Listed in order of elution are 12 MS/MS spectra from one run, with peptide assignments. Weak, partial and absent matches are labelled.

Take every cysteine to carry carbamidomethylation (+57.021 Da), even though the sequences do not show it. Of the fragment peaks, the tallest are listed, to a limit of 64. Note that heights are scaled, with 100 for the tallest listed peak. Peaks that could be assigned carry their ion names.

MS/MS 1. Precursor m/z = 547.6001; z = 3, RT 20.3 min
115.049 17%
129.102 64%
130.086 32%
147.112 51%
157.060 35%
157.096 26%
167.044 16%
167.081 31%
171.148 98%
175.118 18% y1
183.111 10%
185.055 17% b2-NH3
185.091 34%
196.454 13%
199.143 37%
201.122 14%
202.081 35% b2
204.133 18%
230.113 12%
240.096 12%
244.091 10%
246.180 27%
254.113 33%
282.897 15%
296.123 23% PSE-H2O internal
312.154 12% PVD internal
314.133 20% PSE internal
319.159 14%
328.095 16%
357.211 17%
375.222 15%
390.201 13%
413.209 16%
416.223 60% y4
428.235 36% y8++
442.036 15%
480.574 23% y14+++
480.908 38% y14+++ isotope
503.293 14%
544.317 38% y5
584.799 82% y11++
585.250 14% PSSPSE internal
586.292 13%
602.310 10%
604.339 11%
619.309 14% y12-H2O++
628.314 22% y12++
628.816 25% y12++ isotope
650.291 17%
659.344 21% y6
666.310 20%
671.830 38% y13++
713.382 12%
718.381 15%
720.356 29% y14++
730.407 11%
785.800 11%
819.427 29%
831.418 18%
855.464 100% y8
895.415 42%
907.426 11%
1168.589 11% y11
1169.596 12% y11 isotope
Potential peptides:
* SNPSSPSEPVDKPGSR, probability 0.99
Calculated mass: 1639.7802 Da
Cleavages seen: 9 of 15
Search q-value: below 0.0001
Protein: Potassium channel tetramerization domain containing 2 (KCTD2, A0A671YHF2)
Protein's organism: Sparus aurata

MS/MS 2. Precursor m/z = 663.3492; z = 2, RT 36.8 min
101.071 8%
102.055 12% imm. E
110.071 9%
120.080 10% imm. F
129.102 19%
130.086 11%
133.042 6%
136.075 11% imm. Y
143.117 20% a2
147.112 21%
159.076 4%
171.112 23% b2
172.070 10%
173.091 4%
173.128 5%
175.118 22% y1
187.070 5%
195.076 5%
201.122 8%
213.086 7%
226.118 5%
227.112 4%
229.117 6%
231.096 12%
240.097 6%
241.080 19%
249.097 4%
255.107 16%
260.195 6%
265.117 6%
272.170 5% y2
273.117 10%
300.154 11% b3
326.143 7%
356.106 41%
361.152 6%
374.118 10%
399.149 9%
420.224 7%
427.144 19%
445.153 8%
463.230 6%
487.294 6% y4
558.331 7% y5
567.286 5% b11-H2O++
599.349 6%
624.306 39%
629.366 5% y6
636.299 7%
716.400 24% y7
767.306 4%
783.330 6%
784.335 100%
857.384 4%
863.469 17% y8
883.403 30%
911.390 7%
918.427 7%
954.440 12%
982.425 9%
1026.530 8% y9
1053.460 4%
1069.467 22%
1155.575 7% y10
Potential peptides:
* AVEYFSAASKPR, probability 0.99
Calculated mass: 1324.6776 Da
Cleavages seen: 9 of 11
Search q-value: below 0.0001
Protein: Family with sequence similarity 120 member C (FAM120C, A0A671VDP7)
Protein's organism: Sparus aurata

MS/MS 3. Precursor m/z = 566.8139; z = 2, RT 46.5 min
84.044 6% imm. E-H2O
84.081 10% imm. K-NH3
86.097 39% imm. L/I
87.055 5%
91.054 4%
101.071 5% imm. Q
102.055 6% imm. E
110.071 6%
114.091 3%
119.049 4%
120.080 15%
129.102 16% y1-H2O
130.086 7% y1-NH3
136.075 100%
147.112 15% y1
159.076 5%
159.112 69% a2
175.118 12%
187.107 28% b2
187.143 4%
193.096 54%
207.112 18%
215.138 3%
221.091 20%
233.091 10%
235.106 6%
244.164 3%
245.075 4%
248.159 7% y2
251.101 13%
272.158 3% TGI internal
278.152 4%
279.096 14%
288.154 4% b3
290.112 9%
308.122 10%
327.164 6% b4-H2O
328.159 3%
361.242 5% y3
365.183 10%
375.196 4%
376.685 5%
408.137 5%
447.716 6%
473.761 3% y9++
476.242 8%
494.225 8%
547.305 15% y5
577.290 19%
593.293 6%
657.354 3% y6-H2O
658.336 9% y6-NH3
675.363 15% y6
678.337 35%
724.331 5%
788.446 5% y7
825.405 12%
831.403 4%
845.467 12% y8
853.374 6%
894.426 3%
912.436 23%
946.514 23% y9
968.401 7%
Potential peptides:
* SVTGIQGELTK, probability 0.99
Calculated mass: 1131.6136 Da
Cleavages seen: 8 of 10
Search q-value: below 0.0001
Protein: Caveolae associated protein 1b (CAVIN1, A0A671V3P7)
Protein's organism: Sparus aurata
Further peaks fit a co-eluting peptide: GYSFTTTAER (2+, m/z 566.77): y1 175.118, b2 221.091, b3 308.122, y3 375.196, y4 476.242, y5 577.290, y6 678.337, y7 825.405, y8 912.436

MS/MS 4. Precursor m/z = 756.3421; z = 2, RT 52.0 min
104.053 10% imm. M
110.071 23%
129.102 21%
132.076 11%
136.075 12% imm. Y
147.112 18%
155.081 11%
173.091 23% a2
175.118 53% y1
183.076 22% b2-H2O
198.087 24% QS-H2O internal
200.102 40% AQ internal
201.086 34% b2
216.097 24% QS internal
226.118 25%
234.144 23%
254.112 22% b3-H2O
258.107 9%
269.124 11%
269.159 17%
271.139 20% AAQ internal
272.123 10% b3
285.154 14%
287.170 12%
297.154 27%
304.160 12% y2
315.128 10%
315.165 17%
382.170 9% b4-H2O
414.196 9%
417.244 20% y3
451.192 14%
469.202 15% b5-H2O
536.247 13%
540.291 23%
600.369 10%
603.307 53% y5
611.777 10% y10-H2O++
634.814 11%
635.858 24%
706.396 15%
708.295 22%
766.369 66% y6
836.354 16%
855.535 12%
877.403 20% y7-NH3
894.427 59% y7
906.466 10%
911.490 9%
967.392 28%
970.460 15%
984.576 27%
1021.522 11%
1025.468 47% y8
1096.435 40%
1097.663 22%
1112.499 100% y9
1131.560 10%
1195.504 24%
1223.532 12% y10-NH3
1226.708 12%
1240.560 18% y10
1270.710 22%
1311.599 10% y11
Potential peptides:
* EAAQSMQYGELER, probability 0.99
Calculated mass: 1510.6722 Da
Cleavages seen: 10 of 12
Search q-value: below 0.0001
Protein: Myosin-10-like (myh14, A0A671X426)
Protein's organism: Sparus aurata
Further peaks fit a co-eluting peptide: VGQEIEVRPGIVSK (2+, m/z 755.93): y1 147.112, y2 234.144, b3 285.154, b4 414.196, y6 600.369, y8 855.535, b8 911.490, y9 984.576, y10 1097.663, y11 1226.708

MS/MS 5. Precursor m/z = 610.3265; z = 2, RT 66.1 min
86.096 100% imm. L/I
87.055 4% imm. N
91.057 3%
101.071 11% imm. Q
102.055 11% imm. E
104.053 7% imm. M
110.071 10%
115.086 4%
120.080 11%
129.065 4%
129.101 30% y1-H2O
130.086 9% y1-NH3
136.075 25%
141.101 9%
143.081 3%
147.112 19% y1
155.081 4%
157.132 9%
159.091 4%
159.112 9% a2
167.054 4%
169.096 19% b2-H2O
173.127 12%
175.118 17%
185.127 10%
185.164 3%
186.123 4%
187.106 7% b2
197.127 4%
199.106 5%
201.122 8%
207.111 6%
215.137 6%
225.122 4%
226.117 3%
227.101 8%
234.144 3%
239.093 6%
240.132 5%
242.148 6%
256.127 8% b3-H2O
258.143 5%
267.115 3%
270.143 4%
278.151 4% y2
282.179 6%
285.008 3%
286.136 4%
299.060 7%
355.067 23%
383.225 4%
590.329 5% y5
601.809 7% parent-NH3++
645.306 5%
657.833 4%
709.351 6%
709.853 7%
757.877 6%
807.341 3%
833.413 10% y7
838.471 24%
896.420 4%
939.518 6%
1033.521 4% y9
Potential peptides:
* VSSINEALQMK, probability 0.90
Calculated mass: 1218.6278 Da
Cleavages seen: 5 of 10
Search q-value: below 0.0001
Protein: Cullin 7 (CUL7, A0A671YEL9)
Protein's organism: Sparus aurata

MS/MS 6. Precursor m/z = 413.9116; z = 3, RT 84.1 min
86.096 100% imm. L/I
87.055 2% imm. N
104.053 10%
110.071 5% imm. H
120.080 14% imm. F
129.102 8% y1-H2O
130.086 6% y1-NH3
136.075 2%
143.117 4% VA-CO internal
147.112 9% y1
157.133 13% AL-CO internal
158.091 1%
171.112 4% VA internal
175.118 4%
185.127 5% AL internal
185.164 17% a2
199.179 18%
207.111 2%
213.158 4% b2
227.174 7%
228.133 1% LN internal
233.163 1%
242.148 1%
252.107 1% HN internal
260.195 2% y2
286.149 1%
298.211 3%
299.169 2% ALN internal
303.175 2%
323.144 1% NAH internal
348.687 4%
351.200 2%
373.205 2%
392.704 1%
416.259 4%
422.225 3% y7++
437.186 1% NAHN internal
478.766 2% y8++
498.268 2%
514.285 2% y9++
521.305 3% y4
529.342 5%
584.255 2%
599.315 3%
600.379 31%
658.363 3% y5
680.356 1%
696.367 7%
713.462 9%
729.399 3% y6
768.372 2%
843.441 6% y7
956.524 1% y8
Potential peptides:
* IVALNAHNFLK, probability 0.99
Calculated mass: 1238.7135 Da
Cleavages seen: 8 of 10
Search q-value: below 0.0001
Protein: rRNA 2'-O-methyltransferase fibrillarin (FBL, A0A671TUD9)
Protein's organism: Sparus aurata

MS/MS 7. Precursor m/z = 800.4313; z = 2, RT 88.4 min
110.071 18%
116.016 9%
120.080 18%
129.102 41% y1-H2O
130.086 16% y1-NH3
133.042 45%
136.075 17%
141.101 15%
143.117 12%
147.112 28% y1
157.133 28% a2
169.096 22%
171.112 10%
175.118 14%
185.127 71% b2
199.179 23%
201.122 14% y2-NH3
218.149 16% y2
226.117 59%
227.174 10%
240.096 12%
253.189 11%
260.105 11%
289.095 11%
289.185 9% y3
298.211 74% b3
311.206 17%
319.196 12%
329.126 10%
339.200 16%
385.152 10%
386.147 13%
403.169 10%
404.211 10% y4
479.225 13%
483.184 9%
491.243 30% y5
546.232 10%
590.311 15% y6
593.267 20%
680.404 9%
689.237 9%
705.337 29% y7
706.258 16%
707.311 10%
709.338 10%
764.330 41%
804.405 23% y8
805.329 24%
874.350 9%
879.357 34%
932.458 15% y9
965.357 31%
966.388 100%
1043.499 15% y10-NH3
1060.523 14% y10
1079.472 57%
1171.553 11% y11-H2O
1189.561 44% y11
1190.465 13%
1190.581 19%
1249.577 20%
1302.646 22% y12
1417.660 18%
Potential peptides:
* ALLIEQQVDVSDAAK, probability 0.99
Calculated mass: 1598.8516 Da
Cleavages seen: 13 of 14
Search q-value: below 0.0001
Protein: Ran GTPase-activating protein 1 (RANGAP1, A0A671W4I6)
Protein's organism: Sparus aurata

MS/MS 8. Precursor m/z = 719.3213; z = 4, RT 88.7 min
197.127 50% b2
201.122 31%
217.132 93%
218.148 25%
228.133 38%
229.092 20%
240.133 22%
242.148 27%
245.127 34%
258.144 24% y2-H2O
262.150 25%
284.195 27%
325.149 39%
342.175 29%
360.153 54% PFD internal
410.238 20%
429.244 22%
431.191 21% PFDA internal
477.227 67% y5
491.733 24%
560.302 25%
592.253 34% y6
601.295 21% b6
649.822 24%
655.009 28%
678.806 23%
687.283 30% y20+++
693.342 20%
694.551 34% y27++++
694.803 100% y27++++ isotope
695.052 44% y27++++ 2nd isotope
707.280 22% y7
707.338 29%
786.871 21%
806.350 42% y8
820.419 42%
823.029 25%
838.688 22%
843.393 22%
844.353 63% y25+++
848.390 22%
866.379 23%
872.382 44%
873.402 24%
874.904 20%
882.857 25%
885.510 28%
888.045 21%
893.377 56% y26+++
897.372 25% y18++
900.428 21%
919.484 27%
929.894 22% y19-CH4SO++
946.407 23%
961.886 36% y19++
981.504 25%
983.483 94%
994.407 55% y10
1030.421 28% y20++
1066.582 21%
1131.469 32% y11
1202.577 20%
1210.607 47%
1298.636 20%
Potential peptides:
* VPFDAATLHESSAM(+15.99)AAQHGMVDDGSGEK, probability 0.90
Calculated mass: 2873.2596 Da
Cleavages seen: 13 of 27
Protein: Gelsolin (GSN, A0A671YZN2)
Protein's organism: Sparus aurata

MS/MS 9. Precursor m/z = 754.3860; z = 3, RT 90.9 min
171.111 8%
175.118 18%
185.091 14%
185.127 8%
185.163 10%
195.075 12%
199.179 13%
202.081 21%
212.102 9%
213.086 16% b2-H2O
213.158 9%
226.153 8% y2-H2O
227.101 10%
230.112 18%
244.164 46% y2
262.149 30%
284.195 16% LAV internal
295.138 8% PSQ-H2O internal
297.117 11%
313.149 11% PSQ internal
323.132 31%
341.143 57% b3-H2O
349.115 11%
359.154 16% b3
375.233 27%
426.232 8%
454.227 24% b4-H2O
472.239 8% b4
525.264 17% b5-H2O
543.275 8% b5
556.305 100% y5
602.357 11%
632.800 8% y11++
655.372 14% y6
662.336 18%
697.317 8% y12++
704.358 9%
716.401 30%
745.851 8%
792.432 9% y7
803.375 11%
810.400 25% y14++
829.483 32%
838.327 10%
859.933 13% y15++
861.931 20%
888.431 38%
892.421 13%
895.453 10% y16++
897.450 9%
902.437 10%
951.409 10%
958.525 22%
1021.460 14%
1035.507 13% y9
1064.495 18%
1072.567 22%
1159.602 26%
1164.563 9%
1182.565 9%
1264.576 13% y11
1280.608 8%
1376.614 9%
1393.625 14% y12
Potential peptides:
* ETQLAVLIEDNNEHVPSQPK, probability 0.99
Calculated mass: 2260.1335 Da
Cleavages seen: 11 of 19
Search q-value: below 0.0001
Protein: 1-phosphatidylinositol 4,5-bisphosphate phosphodiesterase (PLCB3, A0A671Z1H4)
Protein's organism: Sparus aurata
Further peaks fit a co-eluting peptide: GQHPPSAQVMNNDPEPWGFR (3+, m/z 755.34): y1 175.118, y5 662.336, b8 803.375, y7 888.431, b9 902.437

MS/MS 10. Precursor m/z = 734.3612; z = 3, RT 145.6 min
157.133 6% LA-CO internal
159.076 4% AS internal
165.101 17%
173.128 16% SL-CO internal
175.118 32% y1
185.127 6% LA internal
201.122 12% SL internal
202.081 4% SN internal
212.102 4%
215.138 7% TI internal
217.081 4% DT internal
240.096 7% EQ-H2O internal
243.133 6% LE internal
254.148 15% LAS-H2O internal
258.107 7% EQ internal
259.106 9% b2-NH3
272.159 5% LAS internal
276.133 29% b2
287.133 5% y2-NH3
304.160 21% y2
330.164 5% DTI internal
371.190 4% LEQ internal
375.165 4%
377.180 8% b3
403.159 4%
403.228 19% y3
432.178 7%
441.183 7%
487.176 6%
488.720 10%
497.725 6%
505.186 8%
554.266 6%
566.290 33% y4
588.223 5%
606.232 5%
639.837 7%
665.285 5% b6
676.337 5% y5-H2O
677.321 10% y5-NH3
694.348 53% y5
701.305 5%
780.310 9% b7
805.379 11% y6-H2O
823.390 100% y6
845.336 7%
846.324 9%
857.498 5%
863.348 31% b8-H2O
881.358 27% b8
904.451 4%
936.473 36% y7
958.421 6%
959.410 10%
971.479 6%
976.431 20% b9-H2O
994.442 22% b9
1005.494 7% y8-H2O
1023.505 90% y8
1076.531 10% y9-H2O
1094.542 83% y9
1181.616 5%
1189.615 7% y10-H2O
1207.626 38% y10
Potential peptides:
* FQTSNSDTILASLEQYVER, probability 0.99
Calculated mass: 2200.0648 Da
Cleavages seen: 15 of 18
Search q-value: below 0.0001

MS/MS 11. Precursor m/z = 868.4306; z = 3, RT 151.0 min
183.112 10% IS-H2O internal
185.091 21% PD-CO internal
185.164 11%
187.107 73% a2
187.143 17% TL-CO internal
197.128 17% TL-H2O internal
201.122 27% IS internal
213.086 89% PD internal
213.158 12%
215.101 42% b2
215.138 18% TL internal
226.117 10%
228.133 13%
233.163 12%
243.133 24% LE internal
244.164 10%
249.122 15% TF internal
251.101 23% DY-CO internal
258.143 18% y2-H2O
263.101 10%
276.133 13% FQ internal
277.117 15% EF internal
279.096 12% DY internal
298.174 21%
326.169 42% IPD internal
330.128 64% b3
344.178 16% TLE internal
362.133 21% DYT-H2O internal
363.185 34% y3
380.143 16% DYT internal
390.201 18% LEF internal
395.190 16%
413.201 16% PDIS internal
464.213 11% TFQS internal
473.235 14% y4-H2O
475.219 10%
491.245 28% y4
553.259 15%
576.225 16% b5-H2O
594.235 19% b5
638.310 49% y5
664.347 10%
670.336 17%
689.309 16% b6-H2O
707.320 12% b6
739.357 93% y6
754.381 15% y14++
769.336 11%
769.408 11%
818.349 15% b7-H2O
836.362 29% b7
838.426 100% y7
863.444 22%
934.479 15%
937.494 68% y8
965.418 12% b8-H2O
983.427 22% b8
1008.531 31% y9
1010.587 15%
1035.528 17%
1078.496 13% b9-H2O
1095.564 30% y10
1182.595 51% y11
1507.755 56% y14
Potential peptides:
* DVDYTLEFIPDISSAVVTFQSEK, probability 0.99
Calculated mass: 2602.2690 Da
Cleavages seen: 16 of 22
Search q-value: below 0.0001
Protein: Poly [ADP-ribose] polymerase (parp14rs1, A0A671VZ19)
Protein's organism: Sparus aurata

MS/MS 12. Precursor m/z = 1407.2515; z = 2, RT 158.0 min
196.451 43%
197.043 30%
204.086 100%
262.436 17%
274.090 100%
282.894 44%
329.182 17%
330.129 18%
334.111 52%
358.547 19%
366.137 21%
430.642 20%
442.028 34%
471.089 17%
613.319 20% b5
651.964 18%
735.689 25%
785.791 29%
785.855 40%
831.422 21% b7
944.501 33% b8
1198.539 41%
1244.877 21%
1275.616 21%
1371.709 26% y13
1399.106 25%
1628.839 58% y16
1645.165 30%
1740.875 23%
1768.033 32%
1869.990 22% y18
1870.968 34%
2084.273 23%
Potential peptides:
* LLEEQFALLQGTVAEAENIIQDAVAK, probability 0.60
* none of these, probability 0.40

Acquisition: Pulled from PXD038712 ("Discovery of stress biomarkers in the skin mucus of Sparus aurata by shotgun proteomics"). Taxonomy: Sparus aurata. Conditions of this sample: material: skin mucus; treatment: hypoxia. Protease for the digest: trypsin. The instrument was Q Exactive.